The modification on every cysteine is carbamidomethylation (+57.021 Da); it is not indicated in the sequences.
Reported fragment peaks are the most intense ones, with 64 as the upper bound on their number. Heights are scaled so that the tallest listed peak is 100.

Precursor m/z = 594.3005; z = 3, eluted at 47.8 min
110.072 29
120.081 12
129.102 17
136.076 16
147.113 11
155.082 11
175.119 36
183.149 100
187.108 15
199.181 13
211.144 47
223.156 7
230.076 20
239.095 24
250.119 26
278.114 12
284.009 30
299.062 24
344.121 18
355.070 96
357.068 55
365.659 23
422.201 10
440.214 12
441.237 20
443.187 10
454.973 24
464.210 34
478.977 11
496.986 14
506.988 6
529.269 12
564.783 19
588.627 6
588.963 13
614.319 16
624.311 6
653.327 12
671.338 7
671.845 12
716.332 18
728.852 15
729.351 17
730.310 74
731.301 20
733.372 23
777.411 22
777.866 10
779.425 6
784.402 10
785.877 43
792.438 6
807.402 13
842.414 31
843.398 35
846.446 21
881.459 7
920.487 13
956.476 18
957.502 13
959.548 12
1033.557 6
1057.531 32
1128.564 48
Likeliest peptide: PLNDNVATLLHQ[Deamidated]SSDR
Certainty: secure, 99%
Chemical formula: C74H121N23O28
Monoisotopic mass: 1779.8751 Da
Source protein: Myosin-10 (MYH10, P35580)
Observed mass: 1779.880 Da
Residues the ladder does not order: H11-Q12, S13-D15
Fragment ions: 110.072 = immonium H, 175.119 = y1, 183.149 = a2, 211.144 = b2, 230.076 = internal-ND, 344.121 = internal-NDN, 365.659 = y6^2, 422.201 = y7^2, 440.214 = b4, 443.187 = internal-NDNV, 464.210 = y4, 529.269 = y9^2, 564.783 = y10^2, 588.627 = parent-NH3^3, 614.319 = y11^2, 653.327 = b6, 671.338 = y12^2, 728.852 = y13^2, 729.351 = y13^2 13C, 730.310 = y6, 785.877 = y14^2, 807.402 = b8-H2O, 842.414 = y15^2, 843.398 = y7, 920.487 = b9-H2O, 956.476 = y8, 1033.557 = b10-H2O, 1057.531 = y9, 1128.564 = y10

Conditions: Biological source: Homo sapiens. Fragmentation | HCD.